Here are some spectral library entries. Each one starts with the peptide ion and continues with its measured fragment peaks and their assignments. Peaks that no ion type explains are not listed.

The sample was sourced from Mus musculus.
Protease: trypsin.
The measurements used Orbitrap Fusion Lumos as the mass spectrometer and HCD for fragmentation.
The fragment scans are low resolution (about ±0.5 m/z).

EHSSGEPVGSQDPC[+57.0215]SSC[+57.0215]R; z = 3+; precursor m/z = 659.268
267.19 15 b2
362.66 17 b7 2+
383.63 46 y6 2+
475.25 12 b10-H2O 2+
606.03 12 b12 2+
627.21 66 b6
628.18 14 b6 isotope
653.40 14 parent-H2O 3+
669.24 11 y5
766.25 100 y6
823.32 37 b8
824.21 14 b8 isotope
880.48 11 b9
881.30 52 y7
882.21 17 y7 isotope
967.38 11 b10
1153.37 25 y10
ID confidence: 0.99

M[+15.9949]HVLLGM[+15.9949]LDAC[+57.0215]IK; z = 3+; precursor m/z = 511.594
147.09 78 y1
249.13 20 b4 2+
285.11 17 b2
384.06 18 b3
402.17 22 y3-H2O
407.67 38 b7 2+
420.12 24 y3
491.24 49 y4
492.15 22 y4 isotope
497.13 49 b4
557.22 30 b10 2+
606.27 91 y5
607.11 38 y5 isotope
610.28 19 b5
667.29 100 b6
668.25 30 b6 isotope
719.29 96 y6
814.33 54 b7
923.36 19 y8
ID confidence: 0.99

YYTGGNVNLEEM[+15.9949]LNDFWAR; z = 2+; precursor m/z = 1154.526
175.13 31 y1
246.15 44 y2
299.13 39 a2
327.10 26 b2
432.18 35 y3
579.27 56 y4
639.16 32 b6-NH3
656.19 34 b6
694.28 56 y5
808.07 30 y6
826.80 30 y13 2+
921.40 38 y7
991.38 29 y17 2+
1068.36 37 y8
1145.54 44 parent-H2O 2+
1197.34 52 y9
1198.33 25 y9 isotope
1326.35 43 y10
1439.58 44 y11
1440.60 42 y11 isotope
1553.58 100 y12
1554.56 73 y12 isotope
1652.59 25 y13
1653.65 29 y13 isotope
ID confidence: 0.99

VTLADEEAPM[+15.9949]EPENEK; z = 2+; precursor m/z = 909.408
147.04 12 y1
183.08 9 b2-H2O
201.08 13 b2
296.15 26 b3-H2O
314.09 8 b3
385.20 12 b4
390.14 10 y3
500.15 12 b5
599.14 8 y5-NH3
616.23 41 y5
617.24 11 y5 isotope
629.17 12 b6
728.29 9 y6-NH3
740.21 7 b7-H2O
745.30 14 y6
758.27 11 b7
811.30 10 b8-H2O
829.31 7 b8
972.39 7 y8-NH3
989.33 100 y8
1060.38 57 y9
1061.36 19 y9 isotope
1171.45 9 y10-H2O
1189.51 20 y10
1190.50 15 y10 isotope
1318.55 14 y11
1319.44 8 y11 isotope
1433.54 24 y12
1434.58 20 y12 isotope
1504.53 15 y13
1505.52 14 y13 isotope
ID confidence: 0.99